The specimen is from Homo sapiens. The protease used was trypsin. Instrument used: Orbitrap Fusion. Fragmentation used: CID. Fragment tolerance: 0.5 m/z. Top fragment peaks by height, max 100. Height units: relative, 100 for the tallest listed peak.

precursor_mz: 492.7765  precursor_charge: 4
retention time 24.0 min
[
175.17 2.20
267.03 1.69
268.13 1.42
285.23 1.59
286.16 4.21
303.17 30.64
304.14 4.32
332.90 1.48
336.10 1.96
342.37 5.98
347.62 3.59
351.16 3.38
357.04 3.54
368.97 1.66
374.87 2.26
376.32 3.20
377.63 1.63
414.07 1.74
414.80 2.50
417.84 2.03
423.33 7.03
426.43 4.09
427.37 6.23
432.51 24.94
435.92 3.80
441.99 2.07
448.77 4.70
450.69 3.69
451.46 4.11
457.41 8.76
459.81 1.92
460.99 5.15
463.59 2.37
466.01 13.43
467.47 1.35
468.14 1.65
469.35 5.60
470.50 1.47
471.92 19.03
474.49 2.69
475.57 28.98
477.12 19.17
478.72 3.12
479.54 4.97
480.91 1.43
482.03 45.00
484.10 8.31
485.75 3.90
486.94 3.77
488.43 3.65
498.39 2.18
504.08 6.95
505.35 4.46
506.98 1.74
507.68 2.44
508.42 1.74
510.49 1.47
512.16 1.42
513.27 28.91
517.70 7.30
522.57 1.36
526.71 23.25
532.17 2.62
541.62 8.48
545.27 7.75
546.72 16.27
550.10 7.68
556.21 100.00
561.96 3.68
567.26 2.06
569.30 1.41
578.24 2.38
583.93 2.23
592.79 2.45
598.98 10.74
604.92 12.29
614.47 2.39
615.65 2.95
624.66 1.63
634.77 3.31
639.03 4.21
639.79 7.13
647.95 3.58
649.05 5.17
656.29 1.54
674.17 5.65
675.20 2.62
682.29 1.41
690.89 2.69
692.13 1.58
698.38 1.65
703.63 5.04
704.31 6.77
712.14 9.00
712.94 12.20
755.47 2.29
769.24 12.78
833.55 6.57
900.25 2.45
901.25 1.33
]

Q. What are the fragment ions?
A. 175.17 -> y1 | 303.17 -> y2 | 545.27 -> y4 | 712.14 -> b10++ | 769.24 -> b11++ | 513.27 -> b11+++ | 556.21 -> b12+++ | 598.98 -> b13+++ | 475.57 -> b10+++ or b6-H2O++

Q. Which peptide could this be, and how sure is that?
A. [+229.1629]-RLSQRPTPEELEQR
Confidence: 99%

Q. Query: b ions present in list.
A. b10, b11, b12 and b13.

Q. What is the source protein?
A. Phosphatase and actin regulator 4 (PHACTR4, Q8IZ21), residues 588 to 601.

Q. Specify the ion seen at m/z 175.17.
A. It is y1 at m/z 175.17: the last residue (R), charge 1+.